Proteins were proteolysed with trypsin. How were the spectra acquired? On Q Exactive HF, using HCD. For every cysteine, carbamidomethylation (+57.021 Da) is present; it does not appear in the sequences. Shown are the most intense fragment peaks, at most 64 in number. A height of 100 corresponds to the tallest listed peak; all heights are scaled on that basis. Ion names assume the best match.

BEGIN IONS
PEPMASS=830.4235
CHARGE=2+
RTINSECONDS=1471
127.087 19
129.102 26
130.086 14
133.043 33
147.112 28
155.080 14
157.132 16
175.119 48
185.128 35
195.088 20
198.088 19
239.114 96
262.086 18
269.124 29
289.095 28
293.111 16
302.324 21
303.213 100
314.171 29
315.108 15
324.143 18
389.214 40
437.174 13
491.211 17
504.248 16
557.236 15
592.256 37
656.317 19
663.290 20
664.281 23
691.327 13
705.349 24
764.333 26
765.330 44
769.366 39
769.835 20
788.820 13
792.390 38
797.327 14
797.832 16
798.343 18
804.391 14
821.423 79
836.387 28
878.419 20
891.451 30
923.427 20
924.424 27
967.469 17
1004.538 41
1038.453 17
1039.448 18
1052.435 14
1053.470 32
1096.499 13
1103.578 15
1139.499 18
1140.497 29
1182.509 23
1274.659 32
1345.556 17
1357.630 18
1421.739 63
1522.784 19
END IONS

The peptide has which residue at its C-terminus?
R, arginine.

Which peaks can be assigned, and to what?
175.119 (y1), 303.213 (y2), 691.327 (y6), 792.390 (y7), 891.451 (y8), 1004.538 (y9), 1274.659 (y12), 1421.739 (y13), 1522.784 (y14), 239.114 (b2), 656.317 (b6), 1357.630 (b13), 821.423 (parent-H2O 2+)

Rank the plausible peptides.
HTFGNVLVTGTDDKR (confidence 99%)

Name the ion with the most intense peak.
The ion observed at m/z 303.213 is y2. It represents the last 2 residues (KR), charge 1+.